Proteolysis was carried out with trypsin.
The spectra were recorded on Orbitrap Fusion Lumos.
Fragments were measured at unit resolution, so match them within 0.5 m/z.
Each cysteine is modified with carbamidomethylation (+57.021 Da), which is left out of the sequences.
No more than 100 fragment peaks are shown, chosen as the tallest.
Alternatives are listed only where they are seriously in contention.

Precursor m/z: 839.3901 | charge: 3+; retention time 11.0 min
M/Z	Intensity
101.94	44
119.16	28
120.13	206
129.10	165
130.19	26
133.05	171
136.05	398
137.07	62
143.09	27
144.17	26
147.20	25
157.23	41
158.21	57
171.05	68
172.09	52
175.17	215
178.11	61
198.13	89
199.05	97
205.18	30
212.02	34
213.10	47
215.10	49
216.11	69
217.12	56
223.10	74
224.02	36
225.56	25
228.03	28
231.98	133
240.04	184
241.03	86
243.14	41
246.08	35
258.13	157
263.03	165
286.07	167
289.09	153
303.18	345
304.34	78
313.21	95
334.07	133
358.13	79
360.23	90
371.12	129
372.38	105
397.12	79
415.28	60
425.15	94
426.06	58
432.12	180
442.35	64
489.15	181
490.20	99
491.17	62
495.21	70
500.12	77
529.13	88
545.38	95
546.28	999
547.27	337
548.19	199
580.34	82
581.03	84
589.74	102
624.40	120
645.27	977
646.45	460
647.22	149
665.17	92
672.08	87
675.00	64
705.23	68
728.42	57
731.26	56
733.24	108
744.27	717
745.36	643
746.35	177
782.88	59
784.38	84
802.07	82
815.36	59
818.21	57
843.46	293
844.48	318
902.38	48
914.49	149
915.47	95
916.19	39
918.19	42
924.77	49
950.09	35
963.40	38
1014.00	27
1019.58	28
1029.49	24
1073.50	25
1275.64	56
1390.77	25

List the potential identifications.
{"EKIEACACQSYFDAVVVGGEQR": "very strong, 99%"}

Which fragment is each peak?
546.28 (y5), 645.27 (y6), 744.27 (b12^2 or y7), 646.45 (y6 M+1), 136.05 (imm. Y), 303.18 (y2), 547.27 (y5 M+1), 843.46 (y8), 175.17 (y1), 120.13 (imm. F), 240.04 (b2-18), 489.15 (y4), 432.12 (y3), 286.07 (b5^2 or y2-17), 258.13 (b2), 914.49 (y9), 371.12 (b3), 589.74 (b10^2), 915.47 (y9 M+1), 529.13 (y5-17), 784.38 (b7-18), 802.07 (b13^2), 500.12 (b4), 415.28 (y3-17), 731.26 (b6), 101.94 (a1), 1029.49 (y10)

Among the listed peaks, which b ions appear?
b2, b3, b4, b6, b10 and b13.